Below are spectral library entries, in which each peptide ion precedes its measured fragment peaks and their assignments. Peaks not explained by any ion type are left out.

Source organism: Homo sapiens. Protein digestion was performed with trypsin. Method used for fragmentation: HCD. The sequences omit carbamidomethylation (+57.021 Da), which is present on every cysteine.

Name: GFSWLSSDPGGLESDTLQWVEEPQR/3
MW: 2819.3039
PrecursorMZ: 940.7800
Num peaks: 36
120.081 79 F immonium
159.092 185 W immonium
175.120 152 y1
177.103 31 a2
212.104 39 PGG internal
226.119 33 PQ internal
258.162 52 WV-CO internal
274.120 54 b3-H2O
286.156 40 WV internal
292.130 31 b3
383.204 46 y3-NH3
387.204 34 SWL internal
400.232 999 y3
415.197 30 WVE internal
450.215 33 a4
454.231 47 PGGLE internal
460.198 80 b4-H2O
474.235 53 SWLS internal
478.212 35 b4
511.265 75 y4-H2O
527.259 65 y8-H2O^2+
529.275 555 y4
563.301 92 a5
573.283 96 b5-H2O
591.295 137 b5
640.306 59 y5-H2O
658.318 649 y5
678.331 54 b6
757.387 460 y6
862.378 45 b8-H2O
880.386 103 b8
943.467 380 y7
970.974 112 y17^2+
1054.505 74 y8-NH3
1071.528 184 y8
1333.612 29 b13
Certainty: almost certain, 99%